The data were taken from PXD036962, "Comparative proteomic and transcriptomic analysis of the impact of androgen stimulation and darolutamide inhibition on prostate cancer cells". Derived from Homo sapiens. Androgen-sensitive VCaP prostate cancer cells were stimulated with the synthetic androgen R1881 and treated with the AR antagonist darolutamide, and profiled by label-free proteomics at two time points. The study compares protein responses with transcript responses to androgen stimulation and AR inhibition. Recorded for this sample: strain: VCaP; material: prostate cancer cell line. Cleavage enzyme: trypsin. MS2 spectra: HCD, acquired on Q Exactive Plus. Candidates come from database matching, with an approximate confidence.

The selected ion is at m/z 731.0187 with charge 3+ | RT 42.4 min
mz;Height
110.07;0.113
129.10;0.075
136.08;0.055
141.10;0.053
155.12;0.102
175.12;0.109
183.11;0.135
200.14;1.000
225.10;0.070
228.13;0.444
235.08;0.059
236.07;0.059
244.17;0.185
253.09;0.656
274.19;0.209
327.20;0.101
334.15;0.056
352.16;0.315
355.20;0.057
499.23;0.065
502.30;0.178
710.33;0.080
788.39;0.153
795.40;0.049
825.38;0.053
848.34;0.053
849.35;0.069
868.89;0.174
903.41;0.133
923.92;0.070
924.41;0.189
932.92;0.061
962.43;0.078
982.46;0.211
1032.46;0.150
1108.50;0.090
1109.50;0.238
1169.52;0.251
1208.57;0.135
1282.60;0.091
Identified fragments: y1 +R 175.12, y2 +V 274.19, y4 +VE 502.30, y7 +NGD 788.39, y8 +D 903.41, y9 +E 1032.46, y10 +H 1169.52, y11 +L 1282.60, y12(2+) +H 710.33, y14(2+) +TE 825.38, y15(2+) +S 868.89, y16(2+) +Q 932.92, y17(2+) +V 982.46, b2 +NI 228.13, b3 +V 327.20, y16-H2O(2+) 923.92, y16-NH3(2+) 924.41, a2 200.14, imm H 110.07
Best hit: NIVQSTEHLHEDNGDVEVR
Probability correct: 99%
Modifications: none; Mass error: +1.9 ppm; Bond coverage: 13 of 18; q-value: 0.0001; Protein: ATPase family AAA domain-containing protein 2 (ATAD2, Q6PL18); Protein positions: 137-155; Taxon: Homo sapiens; Neutral mass: 2190.034 Da; Residues whose order the peaks leave open: N1-I2, T6-E7, N13-D15, V16-E17
Looks chimeric with: DHVFLC(cam)EGEEPK (2+, m/z 730.33): y2 244.17, b2 253.09, b3 352.16, b4 499.23, y7 848.34, y9 1108.50